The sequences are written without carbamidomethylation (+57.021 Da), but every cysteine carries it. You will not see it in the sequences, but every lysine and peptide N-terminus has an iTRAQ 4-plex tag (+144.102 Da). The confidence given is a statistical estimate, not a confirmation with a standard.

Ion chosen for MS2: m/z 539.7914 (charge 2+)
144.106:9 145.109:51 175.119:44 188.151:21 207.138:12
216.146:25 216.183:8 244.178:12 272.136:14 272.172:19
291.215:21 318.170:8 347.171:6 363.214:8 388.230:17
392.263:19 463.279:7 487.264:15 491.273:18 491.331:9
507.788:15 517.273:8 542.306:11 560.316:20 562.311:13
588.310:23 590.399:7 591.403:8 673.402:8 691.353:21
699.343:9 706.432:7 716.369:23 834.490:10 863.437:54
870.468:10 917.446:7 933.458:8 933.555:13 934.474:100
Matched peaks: 175.119 (y1 +R), 388.230 (y3 +VN), 517.273 (y4 +E), 588.310 (y5 +A), 716.369 (y6 +Q), 863.437 (y7 +F), 216.146 (b1 +A), 363.214 (b2 +F), 491.273 (b3 +Q), 562.311 (b4 +A), 691.353 (b5 +E), 272.136 (y2-NH3), 699.343 (y6-NH3), 188.151 (a1), 463.279 (a3), 347.171 (int(FQA)), 145.109 (intact tag)
Sequences that fit:
* AFQAEVNR: 0.99
Chemical formula: C44[13C]3H75N14[15N]O14
Mass error: -0.6 ppm
Intensity explained: 50%
Bonds covered: 6 of 7
Protein's organism: Mus musculus
Neutral mass: 1077.568 Da
Termini: one end was not made by the enzyme

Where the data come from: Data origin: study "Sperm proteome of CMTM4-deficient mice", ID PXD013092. The sample analysed here came from Mus musculus. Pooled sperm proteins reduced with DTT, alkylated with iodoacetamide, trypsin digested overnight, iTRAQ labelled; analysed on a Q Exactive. Conditions of this sample: material: sperm; itraq mix: Cmtm4 knockout and wild type. Digest: trypsin. Acquisition instrument: Q Exactive.